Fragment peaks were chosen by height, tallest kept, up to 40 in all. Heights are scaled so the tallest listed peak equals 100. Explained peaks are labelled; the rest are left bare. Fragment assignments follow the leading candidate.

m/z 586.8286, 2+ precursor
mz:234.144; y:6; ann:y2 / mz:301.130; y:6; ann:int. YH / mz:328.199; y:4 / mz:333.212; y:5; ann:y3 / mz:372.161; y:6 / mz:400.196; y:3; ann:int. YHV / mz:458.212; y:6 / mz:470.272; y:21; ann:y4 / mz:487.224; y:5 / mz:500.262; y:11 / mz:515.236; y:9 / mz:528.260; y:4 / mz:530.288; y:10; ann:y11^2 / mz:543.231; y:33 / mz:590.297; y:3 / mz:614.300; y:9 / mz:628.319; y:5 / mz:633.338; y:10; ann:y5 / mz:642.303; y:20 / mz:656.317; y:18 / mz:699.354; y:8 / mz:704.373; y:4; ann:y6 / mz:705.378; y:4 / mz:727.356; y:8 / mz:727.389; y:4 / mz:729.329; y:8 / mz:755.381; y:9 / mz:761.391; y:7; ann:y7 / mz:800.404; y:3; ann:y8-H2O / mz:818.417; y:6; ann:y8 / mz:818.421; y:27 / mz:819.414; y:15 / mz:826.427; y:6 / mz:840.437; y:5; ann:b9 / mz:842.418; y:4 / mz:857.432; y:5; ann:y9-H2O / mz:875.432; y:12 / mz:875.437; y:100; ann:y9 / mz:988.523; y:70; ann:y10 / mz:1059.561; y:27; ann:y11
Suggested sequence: IALGGGAYHVSK (confidence 0.99)
PTMs: none
Chemical formula: C53H85N15O15
Error: +6.6 ppm
Backbone bonds with an ion: 10 of 11
From protein: TonB-dependent receptor (CCNA_00028, A0A0H3C5S7)
Location: 686-697
Observed mass: 1171.643 Da
Stretches of unproven order: S11-K12

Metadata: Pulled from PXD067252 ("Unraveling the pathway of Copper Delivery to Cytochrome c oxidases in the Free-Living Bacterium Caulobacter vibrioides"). Species sampled: Caulobacter vibrioides NA1000. Experimental condition: strain: NA1000; material: whole cells. The enzyme used for digestion was trypsin. The instrument used was timsTOF Pro.